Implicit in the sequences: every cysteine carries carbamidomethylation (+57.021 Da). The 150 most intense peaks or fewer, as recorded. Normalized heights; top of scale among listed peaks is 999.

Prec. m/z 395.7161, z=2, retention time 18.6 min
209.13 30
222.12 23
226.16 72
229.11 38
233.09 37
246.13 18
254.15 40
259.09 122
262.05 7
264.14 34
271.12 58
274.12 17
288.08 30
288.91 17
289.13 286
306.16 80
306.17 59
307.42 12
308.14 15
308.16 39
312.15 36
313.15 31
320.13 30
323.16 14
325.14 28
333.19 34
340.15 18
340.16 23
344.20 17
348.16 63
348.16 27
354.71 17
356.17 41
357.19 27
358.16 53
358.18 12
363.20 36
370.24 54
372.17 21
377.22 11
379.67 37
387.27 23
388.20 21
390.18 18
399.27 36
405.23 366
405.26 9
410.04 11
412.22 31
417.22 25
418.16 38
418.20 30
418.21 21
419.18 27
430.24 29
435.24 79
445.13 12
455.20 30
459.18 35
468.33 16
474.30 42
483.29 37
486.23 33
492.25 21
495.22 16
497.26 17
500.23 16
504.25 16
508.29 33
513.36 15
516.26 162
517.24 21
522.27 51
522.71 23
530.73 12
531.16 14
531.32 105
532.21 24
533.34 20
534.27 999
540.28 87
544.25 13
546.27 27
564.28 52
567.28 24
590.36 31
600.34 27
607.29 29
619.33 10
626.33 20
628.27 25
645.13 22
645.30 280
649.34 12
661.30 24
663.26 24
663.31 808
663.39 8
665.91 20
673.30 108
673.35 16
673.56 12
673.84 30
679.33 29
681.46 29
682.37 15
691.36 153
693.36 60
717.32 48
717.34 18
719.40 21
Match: VCGSLVR (0.90)
PTMs: only the fixed ones
Molecular formula: C32H59N11O10S
Matched intensity: 11%
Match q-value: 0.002
Precursor neutral mass: 789.418 Da
Order not fixed by the main ion series: V6-R7
Peak labels: 289.13 a3; 370.24 y3-NH3; 387.27 y3; 474.30 y4; 517.24 b5; 531.32 y5; 673.35 y6-H2O; 691.36 y6

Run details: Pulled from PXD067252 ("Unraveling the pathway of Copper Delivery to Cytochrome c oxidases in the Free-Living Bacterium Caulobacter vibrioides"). Taxonomy: Caulobacter vibrioides NA1000. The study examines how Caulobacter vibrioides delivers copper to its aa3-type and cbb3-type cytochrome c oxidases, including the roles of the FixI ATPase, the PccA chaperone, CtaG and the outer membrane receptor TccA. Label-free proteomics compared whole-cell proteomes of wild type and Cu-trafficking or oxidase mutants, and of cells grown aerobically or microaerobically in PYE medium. Washed cell pellets lysed by pressure disruption with 0.01% SDS; FASP with DTT/iodoacetamide and overnight trypsin digestion; nanoElute C18 25 cm nano-LC coupled to timsTOF Pro, DDA-PASEF, Mascot search. The proteins underwent trypsin digestion. The data come from timsTOF Pro.